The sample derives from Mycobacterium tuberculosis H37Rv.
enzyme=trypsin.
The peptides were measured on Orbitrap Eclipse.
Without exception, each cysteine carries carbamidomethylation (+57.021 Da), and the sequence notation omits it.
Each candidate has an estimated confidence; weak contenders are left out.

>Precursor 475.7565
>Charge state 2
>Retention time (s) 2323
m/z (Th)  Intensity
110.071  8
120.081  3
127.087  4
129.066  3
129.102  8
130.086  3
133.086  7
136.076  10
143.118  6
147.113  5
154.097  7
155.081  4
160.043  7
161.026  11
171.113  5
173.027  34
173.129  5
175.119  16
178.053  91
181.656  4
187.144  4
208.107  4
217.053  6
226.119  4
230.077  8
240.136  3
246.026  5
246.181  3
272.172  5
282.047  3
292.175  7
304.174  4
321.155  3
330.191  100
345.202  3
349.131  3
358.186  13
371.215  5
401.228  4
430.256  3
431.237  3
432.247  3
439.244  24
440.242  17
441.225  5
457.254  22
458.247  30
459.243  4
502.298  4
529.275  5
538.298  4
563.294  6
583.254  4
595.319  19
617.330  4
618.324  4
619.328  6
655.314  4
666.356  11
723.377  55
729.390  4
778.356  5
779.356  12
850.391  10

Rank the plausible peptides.
AGVGAGTVYR [confident, 99%]

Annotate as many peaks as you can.
m/z 129.07: b2
m/z 136.08: imm. Y
m/z 175.12: y1
m/z 321.16: y2-NH3
m/z 440.24: y9++
m/z 538.30: y4
m/z 595.32: y5
m/z 666.36: y6
m/z 723.38: y7